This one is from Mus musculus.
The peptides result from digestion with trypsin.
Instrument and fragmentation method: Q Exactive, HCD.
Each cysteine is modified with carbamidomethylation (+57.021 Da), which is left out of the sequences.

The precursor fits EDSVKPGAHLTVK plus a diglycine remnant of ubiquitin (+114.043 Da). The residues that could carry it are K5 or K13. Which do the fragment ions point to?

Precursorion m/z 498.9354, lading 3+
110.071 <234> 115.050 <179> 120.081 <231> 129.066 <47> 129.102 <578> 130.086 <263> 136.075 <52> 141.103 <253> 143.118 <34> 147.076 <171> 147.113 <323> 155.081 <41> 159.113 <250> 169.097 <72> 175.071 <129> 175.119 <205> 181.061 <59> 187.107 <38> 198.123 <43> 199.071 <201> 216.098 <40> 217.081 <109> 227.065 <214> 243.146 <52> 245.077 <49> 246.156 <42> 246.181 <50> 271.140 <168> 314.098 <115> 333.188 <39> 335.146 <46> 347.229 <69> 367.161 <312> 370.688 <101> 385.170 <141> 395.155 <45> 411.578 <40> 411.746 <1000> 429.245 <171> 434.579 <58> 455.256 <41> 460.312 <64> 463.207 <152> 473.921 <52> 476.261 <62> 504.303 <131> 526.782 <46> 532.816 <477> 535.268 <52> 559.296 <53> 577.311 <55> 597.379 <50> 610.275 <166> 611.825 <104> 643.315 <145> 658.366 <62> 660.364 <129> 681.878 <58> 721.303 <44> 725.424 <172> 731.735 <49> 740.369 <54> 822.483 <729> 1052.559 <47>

For y1 at 147.113, y8++ at 411.746 and y8 at 822.483, K5 gives a match and placement on K13 gives none. The modified residue is K5: EDSVK[GG]PGAHLTVK.

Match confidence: 0.99
Fragment ions: 147.113 y1 | 246.181 y2 | 347.229 y3 | 460.312 y4 | 725.424 y7 | 822.483 y8 | 411.746 y8++ | 532.816 y9++ | 245.077 b2 | 129.102 y1-H2O | 130.086 y1-NH3 | 227.065 b2-H2O | 314.098 b3-H2O | 217.081 a2 | 129.066 int GA | 155.081 int PG | 159.113 int SV-CO | 169.097 int SV-H2O | 187.107 int SV | 429.245 int SVK[GG] | 476.261 int PGAHL | 577.311 int PGAHLT | 110.071 immonium H